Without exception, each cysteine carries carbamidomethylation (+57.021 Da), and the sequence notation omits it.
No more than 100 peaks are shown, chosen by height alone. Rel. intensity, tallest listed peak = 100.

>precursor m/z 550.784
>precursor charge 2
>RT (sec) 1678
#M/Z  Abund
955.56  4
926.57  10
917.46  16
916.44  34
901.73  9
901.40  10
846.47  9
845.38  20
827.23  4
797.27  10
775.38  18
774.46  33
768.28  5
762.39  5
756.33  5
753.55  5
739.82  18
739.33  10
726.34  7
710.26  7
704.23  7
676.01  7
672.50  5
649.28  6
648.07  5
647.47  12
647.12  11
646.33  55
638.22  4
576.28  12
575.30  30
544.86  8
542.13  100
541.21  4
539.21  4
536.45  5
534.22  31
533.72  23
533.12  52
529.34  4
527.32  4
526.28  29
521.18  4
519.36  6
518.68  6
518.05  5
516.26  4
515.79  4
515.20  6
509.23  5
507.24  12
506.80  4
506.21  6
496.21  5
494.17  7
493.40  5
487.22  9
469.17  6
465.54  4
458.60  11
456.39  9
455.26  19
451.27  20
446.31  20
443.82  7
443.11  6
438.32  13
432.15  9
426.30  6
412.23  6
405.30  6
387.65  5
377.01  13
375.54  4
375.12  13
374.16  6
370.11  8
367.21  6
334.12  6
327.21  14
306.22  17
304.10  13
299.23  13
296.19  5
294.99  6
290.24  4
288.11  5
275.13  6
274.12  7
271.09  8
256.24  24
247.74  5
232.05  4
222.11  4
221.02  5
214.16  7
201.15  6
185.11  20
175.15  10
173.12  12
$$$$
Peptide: LAAAQAEAAER [near certain]
PTMs: none
Bonds covered: 9 of 10
Source protein: GRIP domain-containing protein (AB1Y20_013813, A0AB34IFH3)
Fragment annotation:
175.15 → y1
185.11 → b2
256.24 → b3
299.23 → a4
304.10 → y2
327.21 → b4
375.12 → y3
438.32 → b5-NH3
446.31 → y4
455.26 → b5
509.23 → b6-NH3
526.28 → b6
527.32 → b6 isotope
542.13 → prec-H2O²⁺
575.30 → y5
576.28 → y5 isotope
638.22 → b7-NH3
646.33 → y6
726.34 → b8
756.33 → y7-H2O
774.46 → y7
775.38 → y7 isotope
845.38 → y8
846.47 → y8 isotope
916.44 → y9
917.46 → y9 isotope
926.57 → b10

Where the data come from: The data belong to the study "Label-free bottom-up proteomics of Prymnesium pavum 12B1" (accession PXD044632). Source organism: Prymnesium parvum. The sample: strain: 12B1; material: lyophilized cell pellet; extract: tryptic peptides (urea/SDS lysate). Cleaved with trypsin. Which instrument and fragmentation? Orbitrap Fusion and CID. MS2 resolution: low (0.5 m/z tolerance).